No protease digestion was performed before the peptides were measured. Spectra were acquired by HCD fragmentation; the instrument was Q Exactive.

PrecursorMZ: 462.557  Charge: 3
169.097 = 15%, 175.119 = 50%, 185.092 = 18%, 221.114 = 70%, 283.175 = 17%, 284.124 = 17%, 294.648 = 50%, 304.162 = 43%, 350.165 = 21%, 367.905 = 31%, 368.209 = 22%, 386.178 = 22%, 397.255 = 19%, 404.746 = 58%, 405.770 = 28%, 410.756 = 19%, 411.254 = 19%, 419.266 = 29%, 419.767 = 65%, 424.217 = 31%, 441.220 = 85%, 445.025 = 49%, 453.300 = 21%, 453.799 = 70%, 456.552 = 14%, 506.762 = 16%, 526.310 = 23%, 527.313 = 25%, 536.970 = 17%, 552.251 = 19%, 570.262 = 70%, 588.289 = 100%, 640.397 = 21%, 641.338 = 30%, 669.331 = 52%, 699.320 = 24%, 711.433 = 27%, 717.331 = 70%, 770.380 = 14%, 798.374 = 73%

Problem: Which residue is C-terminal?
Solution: Arginine, symbol R.

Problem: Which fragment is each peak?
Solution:
175.119 y1
304.162 y2
441.220 y3
221.114 y3^2
588.289 y4
294.648 y4^2
717.331 y5
424.217 y10^3
386.178 b3
570.262 b5
669.331 b6
798.374 b7
699.320 y5-H2O
350.165 y5-H2O^2
552.251 b5-H2O
641.338 a6
770.380 a7
456.552 precursor-H2O^3
185.092 internal-PS

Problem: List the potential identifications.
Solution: DNRPSVEFHER [near certain, 99%]